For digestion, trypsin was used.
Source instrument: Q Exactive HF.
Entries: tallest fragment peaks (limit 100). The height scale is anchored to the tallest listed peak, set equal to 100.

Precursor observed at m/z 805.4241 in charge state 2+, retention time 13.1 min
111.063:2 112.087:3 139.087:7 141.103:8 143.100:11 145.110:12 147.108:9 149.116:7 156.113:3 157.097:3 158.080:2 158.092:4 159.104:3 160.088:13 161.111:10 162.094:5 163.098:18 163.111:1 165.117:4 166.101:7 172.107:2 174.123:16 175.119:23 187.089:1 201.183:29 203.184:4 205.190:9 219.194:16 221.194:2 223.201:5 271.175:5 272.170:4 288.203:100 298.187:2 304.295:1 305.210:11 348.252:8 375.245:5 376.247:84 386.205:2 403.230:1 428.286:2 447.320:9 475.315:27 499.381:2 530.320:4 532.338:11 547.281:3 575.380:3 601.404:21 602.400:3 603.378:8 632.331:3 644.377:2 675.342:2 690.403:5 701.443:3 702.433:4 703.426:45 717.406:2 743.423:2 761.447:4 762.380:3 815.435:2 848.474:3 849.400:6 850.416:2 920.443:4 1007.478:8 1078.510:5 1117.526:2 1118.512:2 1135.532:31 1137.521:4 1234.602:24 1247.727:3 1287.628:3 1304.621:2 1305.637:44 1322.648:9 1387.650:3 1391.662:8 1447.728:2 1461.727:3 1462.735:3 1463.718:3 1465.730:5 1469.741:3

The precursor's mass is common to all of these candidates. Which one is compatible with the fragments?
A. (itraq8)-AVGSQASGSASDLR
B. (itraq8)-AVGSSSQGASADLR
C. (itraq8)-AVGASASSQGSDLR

It is C, (itraq8)-AVGASASSQGSDLR.

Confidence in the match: high
Ion assignments: 175.119: y1 | 288.203: y2 | 403.230: y3 | 547.281: y5 | 675.342: y6 | 762.380: y7 | 849.400: y8 | 920.443: y9 | 1007.478: y10 | 1078.510: y11 | 1135.532: y12 | 1234.602: y13 | 376.247: b1 | 475.315: b2 | 532.338: b3 | 603.378: b4 | 690.403: b5 | 761.447: b6 | 848.474: b7 | 1322.648: b12 | 158.092: y1-17 | 271.175: y2-17 | 386.205: y3-17 | 1117.526: y12-18 | 1118.512: y12-17 | 743.423: b6-18 | 1304.621: b12-18 | 1305.637: b12-17 | 348.252: a1 | 447.320: a2 | 575.380: a4 | 157.097: internal VG | 112.087: imm. R-17 | 305.210: cleaved tag